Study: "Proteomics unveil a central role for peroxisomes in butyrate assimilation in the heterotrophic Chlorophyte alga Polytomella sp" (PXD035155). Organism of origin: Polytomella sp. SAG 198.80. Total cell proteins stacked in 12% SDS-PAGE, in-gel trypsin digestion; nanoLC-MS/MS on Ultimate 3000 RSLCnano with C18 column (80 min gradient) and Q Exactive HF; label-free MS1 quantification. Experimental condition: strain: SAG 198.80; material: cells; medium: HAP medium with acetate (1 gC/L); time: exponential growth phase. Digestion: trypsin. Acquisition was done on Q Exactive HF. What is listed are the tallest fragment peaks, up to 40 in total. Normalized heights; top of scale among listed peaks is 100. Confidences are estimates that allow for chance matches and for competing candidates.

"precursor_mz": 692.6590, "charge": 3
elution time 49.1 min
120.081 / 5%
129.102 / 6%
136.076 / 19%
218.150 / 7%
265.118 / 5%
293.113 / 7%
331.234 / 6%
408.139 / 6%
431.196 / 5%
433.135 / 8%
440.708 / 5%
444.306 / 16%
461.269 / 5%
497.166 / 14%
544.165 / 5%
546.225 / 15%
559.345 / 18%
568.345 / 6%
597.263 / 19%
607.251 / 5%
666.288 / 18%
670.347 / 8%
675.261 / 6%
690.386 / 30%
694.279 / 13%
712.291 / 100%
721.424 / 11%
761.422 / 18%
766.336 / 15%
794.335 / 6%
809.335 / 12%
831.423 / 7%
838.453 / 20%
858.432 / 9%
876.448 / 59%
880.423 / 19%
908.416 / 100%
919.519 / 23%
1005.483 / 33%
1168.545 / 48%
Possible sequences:
1. SKYW(diox)DPVYEDAMDLIAK 85%
PTMs: dioxidation on W4
Monoisotopic mass: 2074.9558 Da
Intensity explained: 76%
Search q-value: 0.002
Peaks accounted for: {"129.102": "y1-H2O", "136.076": "imm Y", "218.150": "y2", "265.118": "internal YE-CO", "293.113": "internal YE", "331.234": "y3", "408.139": "internal YED", "431.196": "internal AMDL", "433.135": "internal DAMD", "497.166": "internal YW(diox)D", "559.345": "y5", "597.263": "b4", "690.386": "y6", "694.279": "b5-H2O", "712.291": "b5", "761.422": "y7", "809.335": "b6", "858.432": "y8-H2O", "876.448": "y8", "880.423": "a7", "908.416": "b7", "1005.483": "y9", "1168.545": "y10"}